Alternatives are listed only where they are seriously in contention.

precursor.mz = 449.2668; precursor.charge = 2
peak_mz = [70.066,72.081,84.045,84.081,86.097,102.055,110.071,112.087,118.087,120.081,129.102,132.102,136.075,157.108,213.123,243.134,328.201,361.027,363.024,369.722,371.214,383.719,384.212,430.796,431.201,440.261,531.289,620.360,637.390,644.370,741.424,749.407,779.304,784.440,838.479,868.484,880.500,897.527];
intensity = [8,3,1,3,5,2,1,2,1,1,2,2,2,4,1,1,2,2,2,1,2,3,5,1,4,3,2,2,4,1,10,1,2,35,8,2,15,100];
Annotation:
- 132.102: y1
- 531.289: y5
- 644.370: y6
- 741.424: y7
- 371.214: y7++
- 637.390: b6
- 383.719: b7++
- 243.134: y2-H2O
- 620.360: b6-NH3
- 749.407: b7-NH3
- 440.261: prec-H2O++
- 897.527: prec
- 70.066: Imm-P
- 84.045: Imm-E-H2O
- 86.097: Imm-L/I
- 102.055: Imm-E
- 112.087: Imm-R-NH3
Best candidate: RPLGGREL - firm, 99%
Modifications: none; Calculated monoisotopic mass: 896.5192 Da; Error: -0.2 ppm; Explained intensity: 60%; Cleavages seen: 5 of 7; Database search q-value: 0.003; Protein match: E3 ubiquitin-protein ligase HUWE1 (HUWE1, Q7Z6Z7); Residues: 3698-3705; Species: Homo sapiens; Order not shown by the fragments: G4-R6

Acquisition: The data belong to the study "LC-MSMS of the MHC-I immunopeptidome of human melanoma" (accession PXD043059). The sample was prepared from Homo sapiens. Recorded for this sample: extract: MHC class I immunoprecipitated peptides. No protease was used to prepare these peptides. Measured on orbitrap.